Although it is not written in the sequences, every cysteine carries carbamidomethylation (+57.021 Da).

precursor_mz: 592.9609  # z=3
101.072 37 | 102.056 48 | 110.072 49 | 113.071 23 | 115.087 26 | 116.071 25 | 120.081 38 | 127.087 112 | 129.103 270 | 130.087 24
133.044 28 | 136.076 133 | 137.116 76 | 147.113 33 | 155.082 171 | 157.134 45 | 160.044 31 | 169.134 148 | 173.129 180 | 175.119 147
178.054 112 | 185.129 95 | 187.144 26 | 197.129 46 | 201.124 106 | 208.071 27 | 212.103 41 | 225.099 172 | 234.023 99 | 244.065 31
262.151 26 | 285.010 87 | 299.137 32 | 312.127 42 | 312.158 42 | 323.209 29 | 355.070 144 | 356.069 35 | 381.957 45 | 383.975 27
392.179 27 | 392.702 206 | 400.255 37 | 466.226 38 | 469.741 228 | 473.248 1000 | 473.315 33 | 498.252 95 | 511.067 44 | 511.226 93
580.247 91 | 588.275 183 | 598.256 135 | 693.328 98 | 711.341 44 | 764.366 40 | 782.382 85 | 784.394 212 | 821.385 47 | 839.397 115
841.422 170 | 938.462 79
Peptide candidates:
1) SHSQASLAGPGPVDPSNR (confident)
PTMs: none
Chemical formula: C73H117N25O27
Calculated mass: 1775.8551 Da
Precursor mass error: +3.3 ppm
Protein: Cingulin (CGN, Q9P2M7)
Protein positions: 135-152
Precursor neutral mass: 1775.861 Da
Order not fixed by the main ion series: S1-H2, Q4-A5, P12-V13, P15-N17
Assignments:
101.072 37 (Q immonium) | 102.056 48 (?) | 110.072 49 (H immonium) | 113.071 23 (?) | 115.087 26 (?) | 116.071 25 (?) | 120.081 38 (?) | 127.087 112 (int GP-CO) | 129.103 270 (?) | 130.087 24 (?)
133.044 28 (?) | 136.076 133 (?) | 137.116 76 (?) | 147.113 33 (?) | 155.082 171 (int GP) | 157.134 45 (int LA-CO) | 160.044 31 (?) | 169.134 148 (int PV-CO) | 173.129 180 (int SL-CO) | 175.119 147 (y_1)
178.054 112 (?) | 185.129 95 (int LA) | 187.144 26 (?) | 197.129 46 (int PV) | 201.124 106 (int SL) | 208.071 27 (?) | 212.103 41 (int GPG) | 225.099 172 (b_2) | 234.023 99 (?) | 244.065 31 (?)
262.151 26 (?) | 285.010 87 (?) | 299.137 32 (int PSN) | 312.127 42 (b_3) | 312.158 42 (int PVD) | 323.209 29 (?) | 355.070 144 (?) | 356.069 35 (?) | 381.957 45 (?) | 383.975 27 (?)
392.179 27 (?) | 392.702 206 (y_7++) | 400.255 37 (?) | 466.226 38 (?) | 469.741 228 (y_9++) | 473.248 1000 (y_4) | 473.315 33 (?) | 498.252 95 (y_10++) | 511.067 44 (?) | 511.226 93 (b_5)
580.247 91 (b_6-H2O) | 588.275 183 (y_5) | 598.256 135 (b_6) | 693.328 98 (b_7-H2O) | 711.341 44 (b_7) | 764.366 40 (b_8-H2O) | 782.382 85 (b_8) | 784.394 212 (y_7) | 821.385 47 (b_9-H2O) | 839.397 115 (b_9)
841.422 170 (y_8) | 938.462 79 (y_9)

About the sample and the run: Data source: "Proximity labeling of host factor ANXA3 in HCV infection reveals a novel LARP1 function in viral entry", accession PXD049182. The sample: organism: Homo sapiens; hepatitis C virus; strain: Huh7.5; material: cell lysate streptavidin pull-down; extract: biotinylated proteins, streptavidin enrichment, in-gel trypsin digest. Protease: trypsin. Fragmentation was carried out by HCD, with Q Exactive as the instrument.